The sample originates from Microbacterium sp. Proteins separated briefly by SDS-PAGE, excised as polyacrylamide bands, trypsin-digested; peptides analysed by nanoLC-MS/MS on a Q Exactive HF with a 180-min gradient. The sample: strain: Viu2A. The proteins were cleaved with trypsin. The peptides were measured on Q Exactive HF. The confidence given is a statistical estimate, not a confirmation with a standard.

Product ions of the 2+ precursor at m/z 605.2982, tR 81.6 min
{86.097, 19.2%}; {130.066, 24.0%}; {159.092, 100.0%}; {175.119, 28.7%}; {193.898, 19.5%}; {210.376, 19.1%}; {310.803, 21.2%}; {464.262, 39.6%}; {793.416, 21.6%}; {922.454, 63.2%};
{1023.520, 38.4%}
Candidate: WTETDIFAAR
Confidence: 99%
Mods: none
Elemental formula: C55H80N14O17
Calculated monoisotopic mass: 1208.5826 Da
Precursor mass error: -0.6 ppm
Bond coverage: 5 of 9
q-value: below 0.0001
Neutral mass: 1208.582 Da
Residues whose order the peaks leave open: T4-I6, F7-A9
Interpreted peaks:
ion	m/z
imm(L/I)	86.097
imm(W)	159.092
y1	175.119
y4	464.262
y7	793.416
y8	922.454
y9	1023.520